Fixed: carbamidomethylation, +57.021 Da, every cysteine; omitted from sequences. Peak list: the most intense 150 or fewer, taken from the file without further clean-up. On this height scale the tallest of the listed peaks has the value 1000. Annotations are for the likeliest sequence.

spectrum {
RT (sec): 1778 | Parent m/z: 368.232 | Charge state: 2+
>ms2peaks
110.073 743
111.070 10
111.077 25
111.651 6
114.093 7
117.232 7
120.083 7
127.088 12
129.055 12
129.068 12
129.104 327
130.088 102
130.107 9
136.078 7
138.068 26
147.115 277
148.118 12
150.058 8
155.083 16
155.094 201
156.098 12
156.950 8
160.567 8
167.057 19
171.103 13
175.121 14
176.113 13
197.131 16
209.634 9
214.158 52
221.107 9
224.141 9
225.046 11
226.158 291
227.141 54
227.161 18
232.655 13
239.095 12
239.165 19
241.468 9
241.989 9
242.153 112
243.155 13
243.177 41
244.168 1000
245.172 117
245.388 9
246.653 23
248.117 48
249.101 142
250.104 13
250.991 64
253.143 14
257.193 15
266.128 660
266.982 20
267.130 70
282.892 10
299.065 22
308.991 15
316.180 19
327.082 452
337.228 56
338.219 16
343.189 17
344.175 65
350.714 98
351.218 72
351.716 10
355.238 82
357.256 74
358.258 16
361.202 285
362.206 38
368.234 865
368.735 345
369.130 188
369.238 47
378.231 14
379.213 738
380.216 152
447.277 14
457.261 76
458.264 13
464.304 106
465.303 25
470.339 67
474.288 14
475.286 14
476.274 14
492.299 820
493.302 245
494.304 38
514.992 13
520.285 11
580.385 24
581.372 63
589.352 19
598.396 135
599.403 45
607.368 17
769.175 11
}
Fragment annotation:
147.12  y1 +K
244.17  y2 +P
357.26  y3 +L
470.34  y4 +I
598.40  y5 +Q
266.13  b2 +HQ
379.21  b3 +I
492.30  b4 +L
246.65  b4^2+
589.35  b5 +P
129.10  y1-H2O
130.09  y1-NH3
226.16  y2-H2O
227.14  y2-NH3
581.37  y5-NH3
248.12  b2-H2O
249.10  b2-NH3
361.20  b3-H2O
474.29  b4-H2O
464.30  a4
368.23  precursor^2+
214.16  internal-QI-CO
242.15  internal-QI
355.24  internal-QIL
110.07  immonium H
111.08  immonium H isotope
130.11  y1-H2O isotope
148.12  y1 isotope
227.16  y2-H2O isotope
243.16  internal-QI isotope
245.17  y2 isotope
250.10  b2-NH3 isotope
267.13  b2 isotope
358.26  y3 isotope
362.21  b3-H2O isotope
368.74  precursor^2+ isotope
369.24  precursor^2+ 2nd isotope
380.22  b3 isotope
465.30  a4 isotope
493.30  b4 isotope
494.30  b4 2nd isotope
599.40  y5 isotope
Proposed peptide: HQILPK
Confidence: 0.99
Molecular formula: C34H58N10O8
Theoretical neutral mass: 734.4439 Da
Share of listed intensity explained: 81%
Protein match: Cytochrome b-c1 complex subunit 7 (UQCRB, P14927)
Protein positions: 73-78
Organism: Homo sapiens

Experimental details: Species: Homo sapiens. The protein sample was treated with trypsin for digestion. Fragmentation type: HCD.